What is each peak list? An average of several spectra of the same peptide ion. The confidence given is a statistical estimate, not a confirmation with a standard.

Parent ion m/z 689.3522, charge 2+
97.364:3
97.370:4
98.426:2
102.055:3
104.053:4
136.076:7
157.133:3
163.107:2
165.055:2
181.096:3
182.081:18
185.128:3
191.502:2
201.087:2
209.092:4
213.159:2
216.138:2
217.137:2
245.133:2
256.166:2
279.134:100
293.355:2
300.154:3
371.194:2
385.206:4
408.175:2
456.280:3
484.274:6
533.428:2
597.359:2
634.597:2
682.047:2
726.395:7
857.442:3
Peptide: LAAEVLEMIEPY
Confidence: 0.99
Alternatives: none in contention
Modifications: none | Formula: C63H100N12O20S | Backbone bonds with an ion: 10 of 11 | Source protein: Methionine aminopeptidase (map, P0AE18) | Position in protein: 20-31
Ion assignments: 102.055 Imm-E, 104.053 Imm-M, 136.076 Imm-Y, 157.133 a2, 182.081 y1, 185.128 b2, 201.087 int AE, 213.159 int VL, 217.137 int MI-28, 245.133 int MI, 256.166 b3, 279.134 y2, 300.154 int AEV, 371.194 int AAEV, 385.206 b4, 408.175 y3, 456.280 a5, 484.274 b5, 597.359 b6, 726.395 b7, 857.442 b8

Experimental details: In terms of species, the sample is from Escherichia coli. Ion dissociation was performed by HCD.